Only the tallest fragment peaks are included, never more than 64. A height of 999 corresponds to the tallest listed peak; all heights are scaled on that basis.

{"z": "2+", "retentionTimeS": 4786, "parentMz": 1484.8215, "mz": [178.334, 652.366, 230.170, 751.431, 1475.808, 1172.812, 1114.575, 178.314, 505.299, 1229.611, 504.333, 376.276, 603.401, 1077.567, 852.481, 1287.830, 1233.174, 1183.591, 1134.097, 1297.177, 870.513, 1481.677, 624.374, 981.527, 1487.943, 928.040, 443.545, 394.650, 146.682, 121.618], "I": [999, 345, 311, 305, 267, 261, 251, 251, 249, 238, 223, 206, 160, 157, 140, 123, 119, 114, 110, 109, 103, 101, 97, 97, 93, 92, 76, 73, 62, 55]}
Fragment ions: 376.276 is y1 +K(+229.16), 504.333 is y2 +Q, 603.401 is y3 +V, 1172.812 is y6 +K(+229.16)IV, 1287.830 is y7 +D, 1487.943 is y9 +TV, 870.513 is y11++ +HD, 928.040 is y12++ +D, 505.299 is b3 +(+229.16)-GFA, 652.366 is b4 +F, 751.431 is b5 +V, 852.481 is b6 +T, 1114.575 is b8 +FD, 1229.611 is b9 +D, 1481.677 is b11 +HD, 1077.567 is b15++, 1134.097 is b16++ +I, 1233.174 is b18++ +VV, 1297.177 is b19++ +Q, 981.527 is b7-H2O, 624.374 is a4, 1475.808 is prec-H2O++, 230.170 is whole tag
Proposed peptide: (+229.16)-GFAFVTFDDHDTVDK(+229.16)IVVQK(+229.16)
How sure: 99%
Elemental formula: C129[13C]12H217N28[15N]3O38 | Monoisotopic mass: 2967.6314 Da | Error: -1.0 ppm | Bonds covered: 14 of 19 | Taxon: Homo sapiens | Precursor neutral mass: 2967.628 Da | Stretches of unproven order: G1-A3, F7-D8, H10-D11, T12-V13

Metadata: Taxonomy: Homo sapiens. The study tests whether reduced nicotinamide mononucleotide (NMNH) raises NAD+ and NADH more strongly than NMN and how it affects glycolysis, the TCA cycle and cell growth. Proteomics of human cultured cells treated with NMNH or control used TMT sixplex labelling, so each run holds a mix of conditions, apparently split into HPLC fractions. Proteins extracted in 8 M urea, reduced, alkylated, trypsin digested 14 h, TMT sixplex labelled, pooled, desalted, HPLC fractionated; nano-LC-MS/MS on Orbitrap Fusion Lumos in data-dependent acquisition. Recorded for this sample: material: cultured cells. Protein digestion was performed with trypsin. The fragmentation method was HCD, and the measurements were made on Orbitrap Fusion Lumos.